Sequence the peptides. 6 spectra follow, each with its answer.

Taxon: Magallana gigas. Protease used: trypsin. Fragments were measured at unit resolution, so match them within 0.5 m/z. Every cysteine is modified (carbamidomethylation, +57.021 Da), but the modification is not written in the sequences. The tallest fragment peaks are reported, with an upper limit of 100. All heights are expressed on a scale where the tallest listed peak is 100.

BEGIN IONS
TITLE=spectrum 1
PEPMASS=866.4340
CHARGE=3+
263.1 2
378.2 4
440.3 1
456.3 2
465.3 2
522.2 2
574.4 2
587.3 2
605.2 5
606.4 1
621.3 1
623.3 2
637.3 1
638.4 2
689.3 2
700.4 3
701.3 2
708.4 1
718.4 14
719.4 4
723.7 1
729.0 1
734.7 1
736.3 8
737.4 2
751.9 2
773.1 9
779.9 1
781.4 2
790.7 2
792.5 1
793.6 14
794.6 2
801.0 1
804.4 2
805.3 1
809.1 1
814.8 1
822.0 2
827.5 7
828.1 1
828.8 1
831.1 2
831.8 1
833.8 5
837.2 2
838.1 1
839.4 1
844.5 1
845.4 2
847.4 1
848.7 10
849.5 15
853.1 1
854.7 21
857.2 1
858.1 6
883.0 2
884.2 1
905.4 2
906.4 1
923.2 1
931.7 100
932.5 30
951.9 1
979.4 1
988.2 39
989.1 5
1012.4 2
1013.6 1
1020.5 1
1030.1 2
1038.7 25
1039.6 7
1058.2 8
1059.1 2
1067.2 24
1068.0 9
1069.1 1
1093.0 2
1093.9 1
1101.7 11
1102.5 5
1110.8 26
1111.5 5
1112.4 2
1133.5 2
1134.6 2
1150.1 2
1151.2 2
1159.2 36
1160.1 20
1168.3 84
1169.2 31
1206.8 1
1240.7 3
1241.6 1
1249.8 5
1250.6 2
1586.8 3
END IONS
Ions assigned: y(6)+ 689.3 | y(7)+ 804.4 | y(14)++ 793.6 | y(15)++ 858.1 | y(16)++ 931.7 | y(17)++ 988.2 | y(18)++ 1038.7 | y(19)++ 1067.2 | y(20)++ 1110.8 | y(21)++ 1168.3 | y(22)++ 1249.8 | b(3)+ 378.2 | b(7)+ 736.3 | y(19)-H2O++ 1058.2 | y(20)-H2O++ 1101.7 | y(21)-H2O++ 1159.2 | y(21)-H2O+++ 773.1 | y(22)-H2O++ 1240.7 | b(6)-H2O+ 605.2 | b(7)-H2O+ 718.4 | b(6)-H2O+ M+1 606.4 | b(7)-H2O+ M+1 719.4 | b(7)+ M+1 737.4 | y(7)+ M+1 805.3
Best candidate: VYDSGTIFEPEILDITDDDLKAK - near certain
Mass error: +0.2 ppm
Observed mass: 2596.280 Da
Residues the ladder does not order: P10-T16, D18-K23

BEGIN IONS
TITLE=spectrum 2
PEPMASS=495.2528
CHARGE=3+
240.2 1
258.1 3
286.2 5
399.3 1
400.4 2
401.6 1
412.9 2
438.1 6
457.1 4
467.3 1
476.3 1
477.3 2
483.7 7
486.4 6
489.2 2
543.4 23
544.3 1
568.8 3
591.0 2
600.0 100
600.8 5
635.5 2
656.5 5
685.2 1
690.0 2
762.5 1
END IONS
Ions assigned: y(6)++ 412.9 | y(7)++ 486.4 | y(8)++ 543.4 | y(9)++ 600.0 | y(10)++ 656.5 | y(10)+++ 438.1 | y(11)+++ 457.1 | b(3)+ 286.2 | a(3)+ 258.1
Best candidate: DGILNFFHDHLR - near certain
Mass error: -0.2 ppm
Observed mass: 1482.737 Da
Residues the ladder does not order: F7-R12

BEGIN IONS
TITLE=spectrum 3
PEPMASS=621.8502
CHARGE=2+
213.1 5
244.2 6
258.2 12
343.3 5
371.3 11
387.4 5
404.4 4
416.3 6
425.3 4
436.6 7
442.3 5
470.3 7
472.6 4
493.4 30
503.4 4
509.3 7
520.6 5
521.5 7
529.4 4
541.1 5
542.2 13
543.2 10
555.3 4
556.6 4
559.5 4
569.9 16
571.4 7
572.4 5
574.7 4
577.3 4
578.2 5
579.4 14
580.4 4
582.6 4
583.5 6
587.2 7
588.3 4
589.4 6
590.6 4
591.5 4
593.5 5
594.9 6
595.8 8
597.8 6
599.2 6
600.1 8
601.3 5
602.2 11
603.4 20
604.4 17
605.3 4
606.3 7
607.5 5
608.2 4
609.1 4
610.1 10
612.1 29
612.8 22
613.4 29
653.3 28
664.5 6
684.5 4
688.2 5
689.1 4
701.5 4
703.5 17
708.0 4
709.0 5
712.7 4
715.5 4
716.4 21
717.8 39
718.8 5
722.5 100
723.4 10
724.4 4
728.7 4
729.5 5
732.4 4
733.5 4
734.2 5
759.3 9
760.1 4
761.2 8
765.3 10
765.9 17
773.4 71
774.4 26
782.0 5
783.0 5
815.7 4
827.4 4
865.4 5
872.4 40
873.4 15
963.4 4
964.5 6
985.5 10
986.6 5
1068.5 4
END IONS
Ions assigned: y(3)+ 416.3 | y(4)+ 579.4 | y(5)+ 716.4 | y(6)+ 773.4 | y(7)+ 872.4 | y(8)+ 985.5 | y(8)++ 493.4 | b(3)+ 258.2 | b(4)+ 371.3 | b(5)+ 470.3 | b(7)+ 664.5 | b(8)+ 827.4 | b(10)+ 1068.5 | b(6)-H2O+ 509.3 | a(4)+ 343.3 | p-H2O++ 612.8 | y(4)+ M+1 580.4 | y(6)+ M+1 774.4 | y(7)+ M+1 873.4 | y(8)+ M+1 986.6
Best candidate: TGVIVGHYLQR - near certain
Mass error: -1.8 ppm
Observed mass: 1241.686 Da
Residues the ladder does not order: T1-V3, L9-Q10

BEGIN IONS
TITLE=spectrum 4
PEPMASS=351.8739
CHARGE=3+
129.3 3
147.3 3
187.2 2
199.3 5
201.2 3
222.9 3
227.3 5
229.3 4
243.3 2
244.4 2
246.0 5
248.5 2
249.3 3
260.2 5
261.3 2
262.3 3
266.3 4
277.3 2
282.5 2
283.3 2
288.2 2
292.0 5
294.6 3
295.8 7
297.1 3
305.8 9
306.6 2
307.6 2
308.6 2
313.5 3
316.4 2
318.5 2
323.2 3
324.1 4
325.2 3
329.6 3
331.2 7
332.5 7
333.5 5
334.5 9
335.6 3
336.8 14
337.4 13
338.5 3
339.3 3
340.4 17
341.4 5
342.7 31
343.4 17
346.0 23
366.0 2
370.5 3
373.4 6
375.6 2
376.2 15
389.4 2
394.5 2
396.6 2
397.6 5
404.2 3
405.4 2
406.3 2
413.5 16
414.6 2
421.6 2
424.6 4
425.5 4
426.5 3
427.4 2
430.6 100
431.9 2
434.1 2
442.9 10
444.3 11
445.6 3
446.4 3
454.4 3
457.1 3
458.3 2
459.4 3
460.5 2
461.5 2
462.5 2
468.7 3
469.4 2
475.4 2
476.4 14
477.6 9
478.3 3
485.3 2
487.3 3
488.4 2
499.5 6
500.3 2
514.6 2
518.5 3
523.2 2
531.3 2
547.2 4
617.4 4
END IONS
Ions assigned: y(2)+ 260.2 | y(4)+ 444.3 | y(5)+ 531.3 | b(5)+ 523.2 | b(6)++ 305.8 | p-H2O+++ 346.0
Best candidate: SHLNASAIIK - very likely
Mass error: +1.9 ppm
Observed mass: 1052.600 Da
Residues the ladder does not order: S1-A5, A7-I8, I9-K10

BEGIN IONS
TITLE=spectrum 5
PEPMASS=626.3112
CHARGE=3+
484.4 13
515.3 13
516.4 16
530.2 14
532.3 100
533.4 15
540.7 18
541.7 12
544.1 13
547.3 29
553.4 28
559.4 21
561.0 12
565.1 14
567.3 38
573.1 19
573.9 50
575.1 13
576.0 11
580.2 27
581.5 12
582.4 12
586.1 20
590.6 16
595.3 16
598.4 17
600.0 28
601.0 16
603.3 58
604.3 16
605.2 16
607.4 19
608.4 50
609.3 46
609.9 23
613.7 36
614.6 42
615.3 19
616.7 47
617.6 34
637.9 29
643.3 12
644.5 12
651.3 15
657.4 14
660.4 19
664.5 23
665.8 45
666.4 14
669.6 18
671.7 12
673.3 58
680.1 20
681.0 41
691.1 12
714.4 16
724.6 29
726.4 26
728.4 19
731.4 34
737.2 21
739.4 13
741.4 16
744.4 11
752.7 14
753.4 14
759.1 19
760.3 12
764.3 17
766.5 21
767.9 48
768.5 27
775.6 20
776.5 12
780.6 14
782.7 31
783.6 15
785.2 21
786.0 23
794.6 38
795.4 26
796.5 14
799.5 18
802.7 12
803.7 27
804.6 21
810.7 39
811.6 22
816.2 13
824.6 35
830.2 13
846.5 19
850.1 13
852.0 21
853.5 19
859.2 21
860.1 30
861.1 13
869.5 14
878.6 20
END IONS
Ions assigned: y(4)+ 532.3 | y(5)+ 603.3 | y(12)++ 665.8 | y(14)++ 767.9 | y(15)++ 824.6 | b(5)+ 547.3 | b(6)+ 660.4 | b(13)++ 673.3 | b(11)++ or y(10)++ 573.9 | y(6)+ or b(7)+ 731.4 | y(4)+ M+1 533.4 | y(5)+ M+1 604.3
Best candidate: DNLGFLADADNQAPFLR - near certain
Mass error: +0.1 ppm
Observed mass: 1875.912 Da
Residues the ladder does not order: D1-N2, G4-F5, A7-Q12, P14-R17

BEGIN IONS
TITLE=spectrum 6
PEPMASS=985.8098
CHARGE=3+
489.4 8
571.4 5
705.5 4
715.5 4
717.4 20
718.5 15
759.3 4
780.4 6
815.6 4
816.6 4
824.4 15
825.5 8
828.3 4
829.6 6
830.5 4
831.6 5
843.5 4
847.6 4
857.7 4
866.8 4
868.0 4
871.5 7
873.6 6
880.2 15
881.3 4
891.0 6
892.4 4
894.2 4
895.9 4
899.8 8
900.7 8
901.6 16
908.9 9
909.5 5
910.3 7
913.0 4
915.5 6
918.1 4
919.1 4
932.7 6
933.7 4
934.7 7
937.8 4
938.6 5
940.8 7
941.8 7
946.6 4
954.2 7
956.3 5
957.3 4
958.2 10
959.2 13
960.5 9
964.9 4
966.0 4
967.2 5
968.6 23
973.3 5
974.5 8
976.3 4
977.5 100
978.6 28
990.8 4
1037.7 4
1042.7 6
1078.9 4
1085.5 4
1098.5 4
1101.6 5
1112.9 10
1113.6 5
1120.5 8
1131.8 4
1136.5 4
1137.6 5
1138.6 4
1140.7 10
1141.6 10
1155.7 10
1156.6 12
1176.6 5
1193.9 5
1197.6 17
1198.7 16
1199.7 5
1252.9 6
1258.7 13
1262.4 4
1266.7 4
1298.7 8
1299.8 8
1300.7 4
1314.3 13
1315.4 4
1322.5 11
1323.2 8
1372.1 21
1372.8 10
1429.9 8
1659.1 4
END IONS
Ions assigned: y(6)+ 717.4 | y(8)+ 977.5 | y(8)++ 489.4 | y(9)+ 1140.7 | y(10)+ 1197.6 | y(11)+ 1298.7 | y(22)++ 1322.5 | y(23)++ 1372.1 | b(10)+ 1155.7 | b(15)++ 880.2 | y(8)-NH3+ 960.5 | b(10)-H2O+ 1137.6 | b(11)-NH3+ 1266.7 | b(16)++ or y(23)-H2O+++ 908.9 | y(8)+ M+1 978.6 | y(11)+ M+1 1299.8
Best candidate: NVVQEDDLEIKCDVTGYPYPSVTWK - near certain
Mass error: +2.3 ppm
Observed mass: 2954.408 Da
Residues the ladder does not order: N1-V2, Q4-I10, K11-V14, P18-Y19, P20-K25